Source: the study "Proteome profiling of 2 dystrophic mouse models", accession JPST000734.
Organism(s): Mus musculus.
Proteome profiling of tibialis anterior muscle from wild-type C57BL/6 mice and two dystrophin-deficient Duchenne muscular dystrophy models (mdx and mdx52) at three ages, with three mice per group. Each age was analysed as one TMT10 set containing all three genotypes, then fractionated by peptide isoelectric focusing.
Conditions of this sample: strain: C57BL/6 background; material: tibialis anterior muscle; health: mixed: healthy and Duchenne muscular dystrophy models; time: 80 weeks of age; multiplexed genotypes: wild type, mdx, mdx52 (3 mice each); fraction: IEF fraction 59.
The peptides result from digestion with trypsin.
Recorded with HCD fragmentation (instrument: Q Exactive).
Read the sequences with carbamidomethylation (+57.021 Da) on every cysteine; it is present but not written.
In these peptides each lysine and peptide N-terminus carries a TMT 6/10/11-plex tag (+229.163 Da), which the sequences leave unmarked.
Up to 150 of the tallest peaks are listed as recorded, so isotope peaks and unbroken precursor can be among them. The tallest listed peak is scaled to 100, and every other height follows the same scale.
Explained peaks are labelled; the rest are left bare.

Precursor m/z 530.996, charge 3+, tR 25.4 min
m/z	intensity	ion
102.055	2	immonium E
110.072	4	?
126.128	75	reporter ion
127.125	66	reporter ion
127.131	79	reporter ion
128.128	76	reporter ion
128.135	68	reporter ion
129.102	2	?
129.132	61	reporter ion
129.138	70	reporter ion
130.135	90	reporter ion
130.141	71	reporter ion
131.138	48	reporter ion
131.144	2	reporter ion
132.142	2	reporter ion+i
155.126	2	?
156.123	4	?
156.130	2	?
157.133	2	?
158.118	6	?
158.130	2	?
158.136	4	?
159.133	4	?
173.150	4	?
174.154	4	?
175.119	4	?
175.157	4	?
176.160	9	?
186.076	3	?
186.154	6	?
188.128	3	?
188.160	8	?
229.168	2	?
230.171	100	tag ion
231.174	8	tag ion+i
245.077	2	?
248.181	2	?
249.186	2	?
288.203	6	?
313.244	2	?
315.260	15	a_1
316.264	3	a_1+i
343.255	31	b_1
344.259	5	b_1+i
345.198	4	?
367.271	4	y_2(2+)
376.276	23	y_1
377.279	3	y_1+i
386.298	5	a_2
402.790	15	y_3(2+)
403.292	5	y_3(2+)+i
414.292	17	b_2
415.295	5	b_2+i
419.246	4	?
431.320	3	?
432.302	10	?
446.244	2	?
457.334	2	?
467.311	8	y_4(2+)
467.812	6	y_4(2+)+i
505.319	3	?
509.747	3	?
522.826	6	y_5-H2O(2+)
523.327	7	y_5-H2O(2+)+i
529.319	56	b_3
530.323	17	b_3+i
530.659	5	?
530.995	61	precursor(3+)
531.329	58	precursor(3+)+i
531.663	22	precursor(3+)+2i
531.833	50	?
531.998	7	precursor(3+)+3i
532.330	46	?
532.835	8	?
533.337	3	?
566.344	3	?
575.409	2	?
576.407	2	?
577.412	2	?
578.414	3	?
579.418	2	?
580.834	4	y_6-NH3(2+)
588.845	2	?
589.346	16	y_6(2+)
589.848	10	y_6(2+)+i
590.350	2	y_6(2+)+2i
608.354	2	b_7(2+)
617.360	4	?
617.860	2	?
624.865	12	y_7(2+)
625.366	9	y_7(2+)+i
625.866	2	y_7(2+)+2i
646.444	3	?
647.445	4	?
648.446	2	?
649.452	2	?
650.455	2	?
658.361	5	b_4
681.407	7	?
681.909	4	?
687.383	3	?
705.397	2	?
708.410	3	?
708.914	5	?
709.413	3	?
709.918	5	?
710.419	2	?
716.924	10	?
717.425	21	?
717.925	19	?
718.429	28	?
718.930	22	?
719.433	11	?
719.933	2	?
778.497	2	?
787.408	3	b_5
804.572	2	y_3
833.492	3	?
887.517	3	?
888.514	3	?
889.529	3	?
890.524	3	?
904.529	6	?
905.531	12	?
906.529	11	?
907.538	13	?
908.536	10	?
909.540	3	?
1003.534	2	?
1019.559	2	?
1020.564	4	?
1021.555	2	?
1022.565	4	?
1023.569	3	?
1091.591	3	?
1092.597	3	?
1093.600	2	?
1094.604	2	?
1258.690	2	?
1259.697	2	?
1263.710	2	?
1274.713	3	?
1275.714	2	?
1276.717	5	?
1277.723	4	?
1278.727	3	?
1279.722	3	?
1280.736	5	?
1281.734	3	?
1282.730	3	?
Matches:
#1 IADEEAKK (prob. 0.99)
Chemical formula: C62[13C]12H126N13[15N]3O21 | Share of listed intensity explained: 70% | Cleavages seen: 7 of 7 | Precursor neutral mass: 1589.966 Da